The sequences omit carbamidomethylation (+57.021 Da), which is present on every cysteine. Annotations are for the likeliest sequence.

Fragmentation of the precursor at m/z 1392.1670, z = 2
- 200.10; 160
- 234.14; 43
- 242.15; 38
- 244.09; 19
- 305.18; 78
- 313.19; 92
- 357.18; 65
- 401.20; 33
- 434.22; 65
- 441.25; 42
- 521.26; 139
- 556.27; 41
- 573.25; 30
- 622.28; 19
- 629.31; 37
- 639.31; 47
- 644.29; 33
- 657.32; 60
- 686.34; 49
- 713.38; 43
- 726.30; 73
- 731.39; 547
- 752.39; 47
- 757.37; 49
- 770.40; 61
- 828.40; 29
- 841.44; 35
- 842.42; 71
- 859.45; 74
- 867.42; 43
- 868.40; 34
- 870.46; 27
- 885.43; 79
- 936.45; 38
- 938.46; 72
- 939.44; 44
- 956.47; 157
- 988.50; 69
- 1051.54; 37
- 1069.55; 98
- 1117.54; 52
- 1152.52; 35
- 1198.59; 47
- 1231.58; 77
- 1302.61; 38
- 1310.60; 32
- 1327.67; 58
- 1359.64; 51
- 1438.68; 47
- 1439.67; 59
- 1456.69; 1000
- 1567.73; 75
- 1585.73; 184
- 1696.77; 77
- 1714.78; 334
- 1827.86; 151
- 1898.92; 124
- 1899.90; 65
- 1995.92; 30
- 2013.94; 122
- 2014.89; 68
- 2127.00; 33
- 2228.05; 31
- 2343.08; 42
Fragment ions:
ion	m/z
y2	234.14
y3	305.18
y4	434.22
y5	521.26
y7	731.39
y8	859.45
y9	988.50
y10	1117.54
y11	1231.58
y12	1302.61
y13	1359.64
y14	1456.69
y15	1585.73
y16	1714.78
y17	1827.86
y19	2013.94
y20	2127.00
y21	2228.05
y22	2343.08
b2	200.10
b3	313.19
b4	441.25
b5	556.27
b6	657.32
b7	770.40
b8	885.43
b9	956.47
b10	1069.55
b11	1198.59
y7-H2O	713.38
y8-H2O	841.44
y8-NH3	842.42
y14-H2O	1438.68
y14-NH3	1439.67
y15-H2O	1567.73
y16-H2O	1696.77
y19-H2O	1995.92
b6-H2O	639.31
b7-H2O	752.39
b8-H2O	867.42
b8-NH3	868.40
b9-H2O	938.46
b9-NH3	939.44
b10-H2O	1051.54
b12-NH3	1310.60
int QL	242.15
int QD	244.09
int LQD	357.18
int TLDA	401.20
Leading candidate: AQLQDTLDAIEEPGANEEQPLSEASK (confident)
PTMs: none; Formula: C116H187N31O48; Calculated mass: 2782.3145 Da; Protein match: Uncharacterized protein (MXAN_0572, Q1DET2); Order taken from the database: A1-Q2, P20-L21, S25-K26

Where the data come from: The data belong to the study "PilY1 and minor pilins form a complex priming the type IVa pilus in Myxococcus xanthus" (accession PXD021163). The sample comes from Myxococcus xanthus DK 1622. Experimental condition: strain: DK1622 derivative. For digestion, trypsin was used. Instrument of acquisition: Q Exactive.